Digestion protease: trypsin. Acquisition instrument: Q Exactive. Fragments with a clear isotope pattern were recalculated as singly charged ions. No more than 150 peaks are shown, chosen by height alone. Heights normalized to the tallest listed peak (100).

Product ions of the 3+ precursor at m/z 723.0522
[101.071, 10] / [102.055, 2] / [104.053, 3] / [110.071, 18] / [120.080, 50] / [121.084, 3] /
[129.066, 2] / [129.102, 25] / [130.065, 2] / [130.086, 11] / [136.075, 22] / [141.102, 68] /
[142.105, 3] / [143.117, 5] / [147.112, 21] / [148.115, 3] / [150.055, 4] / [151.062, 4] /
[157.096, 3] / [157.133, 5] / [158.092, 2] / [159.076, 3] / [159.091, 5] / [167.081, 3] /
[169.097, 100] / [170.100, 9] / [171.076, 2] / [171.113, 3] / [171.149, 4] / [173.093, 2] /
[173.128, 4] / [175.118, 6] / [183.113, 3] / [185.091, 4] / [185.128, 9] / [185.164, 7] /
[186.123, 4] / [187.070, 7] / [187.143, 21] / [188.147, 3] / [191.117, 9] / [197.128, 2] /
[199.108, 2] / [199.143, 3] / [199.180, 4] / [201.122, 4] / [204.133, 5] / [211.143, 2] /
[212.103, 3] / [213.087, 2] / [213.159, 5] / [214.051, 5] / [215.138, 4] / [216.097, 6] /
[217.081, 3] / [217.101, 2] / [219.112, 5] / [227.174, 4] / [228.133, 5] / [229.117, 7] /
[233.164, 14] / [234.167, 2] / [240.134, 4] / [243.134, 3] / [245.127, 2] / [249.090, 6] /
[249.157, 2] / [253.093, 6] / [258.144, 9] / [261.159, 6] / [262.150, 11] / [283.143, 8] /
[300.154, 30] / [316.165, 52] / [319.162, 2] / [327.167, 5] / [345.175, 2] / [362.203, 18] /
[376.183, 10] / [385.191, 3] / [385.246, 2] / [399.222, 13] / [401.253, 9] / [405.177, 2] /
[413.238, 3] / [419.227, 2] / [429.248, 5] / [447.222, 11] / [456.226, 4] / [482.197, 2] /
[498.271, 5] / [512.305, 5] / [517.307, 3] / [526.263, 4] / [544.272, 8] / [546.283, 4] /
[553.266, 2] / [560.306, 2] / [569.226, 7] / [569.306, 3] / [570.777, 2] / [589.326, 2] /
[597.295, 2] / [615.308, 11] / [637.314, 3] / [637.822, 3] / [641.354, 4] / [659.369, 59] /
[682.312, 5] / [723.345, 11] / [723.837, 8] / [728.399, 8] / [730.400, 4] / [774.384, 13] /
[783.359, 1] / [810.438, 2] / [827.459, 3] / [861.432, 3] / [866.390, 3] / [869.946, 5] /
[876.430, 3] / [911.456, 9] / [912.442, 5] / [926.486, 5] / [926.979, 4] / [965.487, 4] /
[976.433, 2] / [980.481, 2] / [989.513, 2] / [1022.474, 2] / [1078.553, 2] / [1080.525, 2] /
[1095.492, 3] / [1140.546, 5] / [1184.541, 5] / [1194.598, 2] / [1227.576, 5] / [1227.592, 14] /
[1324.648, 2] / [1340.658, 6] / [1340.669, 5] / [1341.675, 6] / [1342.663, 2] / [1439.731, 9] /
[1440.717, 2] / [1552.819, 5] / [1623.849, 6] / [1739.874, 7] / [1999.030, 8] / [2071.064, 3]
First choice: PAFIDALVLSTQHDPSISQK
ID confidence: confident
Molecular formula: C97H155N25O31
Precursor error: +1.2 ppm
Backbone bonds with an ion: 14 of 19
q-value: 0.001
Precursor neutral mass: 2166.135 Da
Order not fixed by the main ion series: P1-A2, T11-Q12, P15-I17, S18-Q19
Interpreted peaks: 147.112 = y1 +K, 362.203 = y3 +SQ, 659.369 = y6 +PSI, 774.384 = y7 +D, 911.456 = y8 +H, 456.226 = y8^2+, 1140.546 = y10 +TQ, 570.777 = y10^2+, 1227.592 = y11 +S, 1340.669 = y12 +L, 1439.731 = y13 +V, 1552.819 = y14 +L, 1623.849 = y15 +A, 869.946 = y16^2+ +D, 926.486 = y17^2+ +I, 1999.030 = y18 +F, 169.097 = b2 +PA, 316.165 = b3 +F, 429.248 = b4 +I, 544.272 = b5 +D, 615.308 = b6 +A, 728.399 = b7 +L, 827.459 = b8 +V, 129.102 = y1-18, 130.086 = y1-17, 258.144 = y2-17, 345.175 = y3-17, 173.093 = y3-17^2+, 641.354 = y6-18, 447.222 = y8-18^2+, 1022.474 = y9-17, 861.432 = y16-17^2+, 526.263 = b5-18, 597.295 = b6-18, 141.102 = a2, 401.253 = a4, 157.096 = int PS-28, 157.133 = int AL-28, 159.076 = int DA-28, 167.081 = int PS-18, 173.128 = int LS-28, 183.113 = int LS-18, 185.091 = int PS, 185.128 = int AL, 185.164 = int LV-28, 187.070 = int DA, 191.117 = int AF-28, 201.122 = int LS, 213.087 = int DP, 213.159 = int LV, 216.097 = int SQ, 219.112 = int AF, 229.117 = int ID, 233.164 = int FI-28, 253.093 = int HD, 261.159 = int FI, 300.154 = int IDA, 376.183 = int FID, 399.222 = int DALV, 413.238 = int IDAL, 482.197 = int TQHD, 101.071 = immonium Q, 110.071 = immonium H, 120.080 = immonium F, 121.084 = immonium F 13C, 142.105 = a2 13C, 148.115 = y1 13C, 170.100 = b2 13C, 217.101 = int SQ 13C, 234.167 = int FI-28 13C, 1341.675 = y12 13C